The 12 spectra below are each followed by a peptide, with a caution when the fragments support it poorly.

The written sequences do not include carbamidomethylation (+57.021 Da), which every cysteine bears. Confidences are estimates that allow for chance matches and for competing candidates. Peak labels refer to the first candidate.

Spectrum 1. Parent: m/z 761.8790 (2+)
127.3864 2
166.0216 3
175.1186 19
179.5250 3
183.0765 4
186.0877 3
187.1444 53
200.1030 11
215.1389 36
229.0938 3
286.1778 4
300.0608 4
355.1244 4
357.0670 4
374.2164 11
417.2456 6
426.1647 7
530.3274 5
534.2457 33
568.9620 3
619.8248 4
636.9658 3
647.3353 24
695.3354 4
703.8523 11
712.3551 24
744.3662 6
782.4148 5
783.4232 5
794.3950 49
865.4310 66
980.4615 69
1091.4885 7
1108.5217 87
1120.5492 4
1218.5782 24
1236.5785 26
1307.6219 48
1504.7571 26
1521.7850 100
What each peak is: 175.1186 is y1 +R | 374.2164 is y3 +AQ | 534.2457 is y4 +C | 647.3353 is y5 +L | 794.3950 is y6 +F | 865.4310 is y7 +A | 980.4615 is y8 +D | 1108.5217 is y9 +Q | 1236.5785 is y10 +Q | 1307.6219 is y11 +A | 215.1389 is b2 +TL | 286.1778 is b3 +A | 1091.4885 is y9-NH3 | 1218.5782 is y10-H2O | 187.1444 is a2 | 200.1030 is int AQ
ID: TLAQQDAFLCAQR picked at isotope +1
Est. probability: 0.99
Formula: C64H104N20O21S
Explained intensity: 70%
Backbone bonds with an ion: 10 of 12

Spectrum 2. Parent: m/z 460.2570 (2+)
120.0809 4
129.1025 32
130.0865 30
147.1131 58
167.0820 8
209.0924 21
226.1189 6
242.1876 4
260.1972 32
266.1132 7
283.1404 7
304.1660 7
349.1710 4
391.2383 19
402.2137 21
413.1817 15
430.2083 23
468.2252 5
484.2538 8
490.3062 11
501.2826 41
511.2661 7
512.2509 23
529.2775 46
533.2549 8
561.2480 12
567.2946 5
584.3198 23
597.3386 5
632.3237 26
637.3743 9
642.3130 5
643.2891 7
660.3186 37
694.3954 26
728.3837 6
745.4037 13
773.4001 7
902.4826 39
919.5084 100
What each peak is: 147.1131 is y1 +K | 260.1972 is y2 +L | 391.2383 is y3 +M | 490.3062 is y4 +V | 637.3743 is y5 +F | 694.3954 is y6 +G | 226.1189 is b2 +KN[Ammonia-loss] | 283.1404 is b3 +G | 430.2083 is b4 +F | 529.2775 is b5 +V | 660.3186 is b6 +M | 773.4001 is b7 +L | 129.1025 is y1-H2O | 130.0865 is y1-NH3 | 242.1876 is y2-H2O | 209.0924 is b2-NH3 | 266.1132 is b3-NH3 | 413.1817 is b4-NH3 | 511.2661 is b5-H2O | 512.2509 is b5-NH3 | 642.3130 is b6-H2O | 643.2891 is b6-NH3 | 402.2137 is a4 | 501.2826 is a5 | 632.3237 is a6 | 745.4037 is a7 | 919.5084 is p | 304.1660 is int GFV | 120.0809 is immonium F
ID: KN[Ammonia-loss]GFVMLK
Est. probability: 0.75

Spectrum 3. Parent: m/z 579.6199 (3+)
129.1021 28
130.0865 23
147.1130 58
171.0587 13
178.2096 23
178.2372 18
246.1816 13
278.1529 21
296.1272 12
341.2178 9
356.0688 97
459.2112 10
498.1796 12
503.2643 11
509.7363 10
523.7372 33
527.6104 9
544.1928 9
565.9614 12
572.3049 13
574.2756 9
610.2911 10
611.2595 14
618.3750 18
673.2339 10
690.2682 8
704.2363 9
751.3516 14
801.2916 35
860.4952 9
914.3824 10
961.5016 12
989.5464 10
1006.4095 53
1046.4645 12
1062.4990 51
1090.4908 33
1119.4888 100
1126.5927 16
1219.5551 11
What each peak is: 147.1130 is y1 +K | 278.1529 is y2 +M | 618.3750 is y5 +VQL | 860.4952 is y7 +EL | 989.5464 is y8 +E | 1126.5927 is y9 +H | 503.2643 is y12(3+) +HMI | 498.1796 is b4 | 611.2595 is b5 +I | 1006.4095 is b8 +HEE | 1119.4888 is b9 +L | 129.1021 is y1-H2O | 130.0865 is y1-NH3 | 341.2178 is int LVQ
ID: [Carbamyl]-DAHMIHEELVQLMK
Est. probability: 0.80

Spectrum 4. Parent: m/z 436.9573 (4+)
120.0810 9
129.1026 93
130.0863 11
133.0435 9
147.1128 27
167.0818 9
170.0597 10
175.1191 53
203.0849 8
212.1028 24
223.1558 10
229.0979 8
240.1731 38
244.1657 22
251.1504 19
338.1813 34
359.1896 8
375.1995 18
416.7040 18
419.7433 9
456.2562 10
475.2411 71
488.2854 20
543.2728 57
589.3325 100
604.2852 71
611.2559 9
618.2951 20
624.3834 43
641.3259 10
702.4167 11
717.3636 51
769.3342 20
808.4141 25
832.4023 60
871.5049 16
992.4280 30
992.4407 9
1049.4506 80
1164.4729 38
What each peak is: 175.1191 is y1 +R | 338.1813 is y2 +Y | 475.2411 is y3 +H | 604.2852 is y4 +E | 717.3636 is y5 +L | 359.1896 is y5(2+) | 832.4023 is y6 +D | 416.7040 is y6(2+) | 992.4280 is y7 +C | 1049.4506 is y8 +G | 1164.4729 is y9 +N[Deamidated] | 611.2559 is y10(2+) +G | 212.1028 is int PN | 133.0435 is immonium C(cam)
ID: LKPNAGN[Deamidated]GCDLEHYR
Est. probability: 0.85
Formula: C73H113N23O25S
Explained intensity: 47%
Backbone bonds with an ion: 10 of 14

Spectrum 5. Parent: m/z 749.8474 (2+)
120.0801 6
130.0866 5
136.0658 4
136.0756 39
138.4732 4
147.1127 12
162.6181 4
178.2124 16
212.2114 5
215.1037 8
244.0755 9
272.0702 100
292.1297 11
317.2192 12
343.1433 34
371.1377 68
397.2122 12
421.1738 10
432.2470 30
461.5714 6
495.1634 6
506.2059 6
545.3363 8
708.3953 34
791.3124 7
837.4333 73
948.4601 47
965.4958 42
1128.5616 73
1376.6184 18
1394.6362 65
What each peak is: 147.1127 is y1 +K | 317.2192 is y3 +AV | 432.2470 is y4 +D | 545.3363 is y5 +I | 708.3953 is y6 +Y | 837.4333 is y7 +E | 965.4958 is y8 +Q | 1128.5616 is y9 +Y | 272.0702 is b2 +CQ[Ammonia-loss] | 371.1377 is b3 +V | 791.3124 is b6 +YQE | 130.0866 is y1-NH3 | 948.4601 is y8-NH3 | 244.0755 is a2 | 343.1433 is a3 | 292.1297 is int YQ | 421.1738 is int YQE | 136.0756 is immonium Y
ID: CQ[Ammonia-loss]VYQEYIDAVK
Est. probability: 0.75

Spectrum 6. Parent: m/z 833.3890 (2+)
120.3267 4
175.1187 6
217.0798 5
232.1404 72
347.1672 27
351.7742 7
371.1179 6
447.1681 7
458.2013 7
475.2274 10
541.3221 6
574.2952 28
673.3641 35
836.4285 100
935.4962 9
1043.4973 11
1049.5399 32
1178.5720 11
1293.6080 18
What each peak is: 175.1187 is y1 +R | 232.1404 is y2 +G | 347.1672 is y3 +N[Deamidated] | 475.2274 is y4 +Q | 574.2952 is y5 +V | 673.3641 is y6 +V | 836.4285 is y7 +Y | 935.4962 is y8 +V | 1049.5399 is y9 +N | 1178.5720 is y10 +E | 1293.6080 is y11 +D | 458.2013 is y4-NH3
ID: VGDTDENVYVVQN[Deamidated]GR
Est. probability: 0.99
Formula: C69H108N20O28
Explained intensity: 89%
Backbone bonds with an ion: 11 of 14

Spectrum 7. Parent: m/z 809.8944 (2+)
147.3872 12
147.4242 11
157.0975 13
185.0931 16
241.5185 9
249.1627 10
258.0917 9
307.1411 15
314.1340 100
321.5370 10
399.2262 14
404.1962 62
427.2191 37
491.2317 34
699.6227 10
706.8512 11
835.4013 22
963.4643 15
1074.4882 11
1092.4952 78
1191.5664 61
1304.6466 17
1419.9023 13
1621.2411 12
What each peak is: 307.1411 is y2 +CK | 404.1962 is y3 +P | 491.2317 is y4 +S | 835.4013 is y8 | 963.4643 is y9 +Q | 1092.4952 is y10 +E | 1191.5664 is y11 +V | 1304.6466 is y12 +I | 185.0931 is b2 +SP | 314.1340 is b3 +E | 427.2191 is b4 +I | 1074.4882 is y10-H2O | 157.0975 is a2 | 399.2262 is a4 | 258.0917 is int PC
ID: SPEIVEQSSAVSPCK picked at isotope +1
Est. probability: 0.99
Formula: C67H112N18O26S
Explained intensity: 84%
Backbone bonds with an ion: 9 of 14

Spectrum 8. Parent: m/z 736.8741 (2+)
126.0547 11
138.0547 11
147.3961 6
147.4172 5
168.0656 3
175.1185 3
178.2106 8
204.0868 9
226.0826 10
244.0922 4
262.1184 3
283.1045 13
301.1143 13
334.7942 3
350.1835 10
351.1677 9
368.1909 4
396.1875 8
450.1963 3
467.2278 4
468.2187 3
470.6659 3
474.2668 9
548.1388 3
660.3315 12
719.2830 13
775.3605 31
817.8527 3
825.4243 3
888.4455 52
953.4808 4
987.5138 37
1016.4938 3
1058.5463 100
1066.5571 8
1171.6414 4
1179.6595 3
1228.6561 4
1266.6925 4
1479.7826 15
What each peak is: 175.1185 is y1 +R | 474.2668 is y4 +EVA | 660.3315 is y6 +AD | 775.3605 is y7 +D | 888.4455 is y8 +I | 987.5138 is y9 +V | 1058.5463 is y10 +A | 1171.6414 is y11 +I | 1228.6561 is y12 +G | 244.0922 is b2 +EN | 301.1143 is b3 +G | 226.0826 is b2-H2O | 283.1045 is b3-H2O | 396.1875 is b4-H2O | 467.2278 is b5-H2O
ID: ENGIAVIDADEVAR picked at isotope +1
Est. probability: 0.99
Formula: C61H102N18O24
Explained intensity: 67%
Backbone bonds with an ion: 9 of 13

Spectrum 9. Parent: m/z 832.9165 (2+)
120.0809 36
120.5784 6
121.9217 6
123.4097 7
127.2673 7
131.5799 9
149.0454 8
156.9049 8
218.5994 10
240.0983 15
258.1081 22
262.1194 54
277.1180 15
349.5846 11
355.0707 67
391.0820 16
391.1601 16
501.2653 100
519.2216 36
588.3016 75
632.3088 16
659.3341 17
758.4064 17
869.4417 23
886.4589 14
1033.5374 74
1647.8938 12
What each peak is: 501.2653 is y4 | 588.3016 is y5 +S | 659.3341 is y6 +A | 758.4064 is y7 +V | 886.4589 is y8 +Q | 1033.5374 is y9 +F | 262.1194 is b2 +[Carbamyl]-AF | 391.1601 is b3 +E | 519.2216 is b4 +Q | 632.3088 is b5 +I | 869.4417 is y8-NH3 | 240.0983 is int EQ-H2O | 258.1081 is int EQ | 277.1180 is int FE | 120.0809 is immonium F
ID: [Carbamyl]-AFEQIFQVASPEQK
Est. probability: 0.85
Formula: C75H113N19O24
Explained intensity: 76%
Backbone bonds with an ion: 9 of 13

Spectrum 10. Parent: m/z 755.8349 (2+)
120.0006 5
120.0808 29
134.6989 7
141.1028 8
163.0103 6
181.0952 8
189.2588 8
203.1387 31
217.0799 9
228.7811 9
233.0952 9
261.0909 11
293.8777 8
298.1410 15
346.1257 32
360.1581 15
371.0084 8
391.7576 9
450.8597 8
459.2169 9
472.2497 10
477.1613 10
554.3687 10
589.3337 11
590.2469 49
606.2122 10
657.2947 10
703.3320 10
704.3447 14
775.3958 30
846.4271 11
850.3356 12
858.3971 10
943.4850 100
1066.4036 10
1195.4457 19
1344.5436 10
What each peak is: 203.1387 is y2 +LA | 261.0909 is b2 +ME | 477.1613 is b4 +DT | 606.2122 is b5 +E | 850.3356 is b7 +PF | 1066.4036 is b9 +SE | 1195.4457 is b10 +E | 233.0952 is a2 | 346.1257 is int EDT | 590.2469 is int PFSEE | 703.3320 is int PFSEEL | 120.0808 is immonium F
ID: MEDTEPFSEELLA
Est. probability: 0.99
Formula: C65H99N13O26S
Explained intensity: 40%
Backbone bonds with an ion: 7 of 12
Termini: one end was not made by the enzyme

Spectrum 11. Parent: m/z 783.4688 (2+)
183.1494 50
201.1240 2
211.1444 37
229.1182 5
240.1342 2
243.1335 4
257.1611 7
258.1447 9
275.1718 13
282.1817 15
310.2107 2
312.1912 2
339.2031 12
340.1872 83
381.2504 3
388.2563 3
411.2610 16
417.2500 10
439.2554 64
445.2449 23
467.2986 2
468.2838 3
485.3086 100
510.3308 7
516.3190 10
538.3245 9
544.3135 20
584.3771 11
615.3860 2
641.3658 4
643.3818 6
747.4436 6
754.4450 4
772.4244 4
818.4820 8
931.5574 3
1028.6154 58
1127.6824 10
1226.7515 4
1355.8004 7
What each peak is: 275.1718 is y2 +QK | 388.2563 is y3 +I | 485.3086 is y4 +P | 584.3771 is y5 +V | 747.4436 is y6 +Y | 818.4820 is y7 +A | 931.5574 is y8 +L | 1028.6154 is y9 +P | 1127.6824 is y10 +V | 1226.7515 is y11 +V | 1355.8004 is y12 +E | 211.1444 is b2 +PI | 340.1872 is b3 +E | 439.2554 is b4 +V | 538.3245 is b5 +V | 257.1611 is y2-H2O | 258.1447 is y2-NH3 | 467.2986 is y4-H2O | 468.2838 is y4-NH3 | 183.1494 is a2 | 312.1912 is a3 | 411.2610 is a4 | 510.3308 is a5 | 201.1240 is int EV-CO | 229.1182 is int EV | 243.1335 is int IE | 282.1817 is int PLA | 310.2107 is int VPL | 339.2031 is int PIQ | 381.2504 is int VPLA | 445.2449 is int PLAY | 544.3135 is int PLAYV | 641.3658 is int PLAYVP
ID: PIEVVPLAYVPIQK
Est. probability: 0.99
Formula: C76H124N16O19
Explained intensity: 94%
Backbone bonds with an ion: 11 of 13
Termini: one end was not made by the enzyme

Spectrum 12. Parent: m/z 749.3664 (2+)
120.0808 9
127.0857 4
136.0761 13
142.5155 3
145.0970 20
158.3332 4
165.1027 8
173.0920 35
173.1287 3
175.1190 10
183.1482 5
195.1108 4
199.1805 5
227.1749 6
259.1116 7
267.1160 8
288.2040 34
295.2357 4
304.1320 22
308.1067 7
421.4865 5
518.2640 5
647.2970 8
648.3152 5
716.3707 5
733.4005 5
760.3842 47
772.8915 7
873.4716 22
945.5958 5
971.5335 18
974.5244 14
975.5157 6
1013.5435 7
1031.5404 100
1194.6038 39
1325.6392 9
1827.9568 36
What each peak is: 175.1190 is y1 +R | 288.2040 is y2 +L | 518.2640 is y4 +DD | 647.2970 is y5 +E | 760.3842 is y6 +L | 873.4716 is y7 +L | 974.5244 is y8 +T | 1031.5404 is y9 +G | 1194.6038 is y10 +Y | 1325.6392 is y11 +M | 173.0920 is b2 +TA | 304.1320 is b3 +M | 1013.5435 is y9-H2O | 145.0970 is a2 | 199.1805 is int LL-CO | 227.1749 is int LL | 136.0761 is immonium Y
ID: TAMYGTLLEDDLR
Est. probability: 0.99
Formula: C64H104N16O23S
Explained intensity: 71%
Backbone bonds with an ion: 10 of 12
Termini: one end was not made by the enzyme

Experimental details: Species listed for the study: Spodoptera frugiperda and Trichoplusia ni. The proteins had been digested by trypsin. Fragment peaks have been charge-reduced to 1+ wherever their charge could be determined.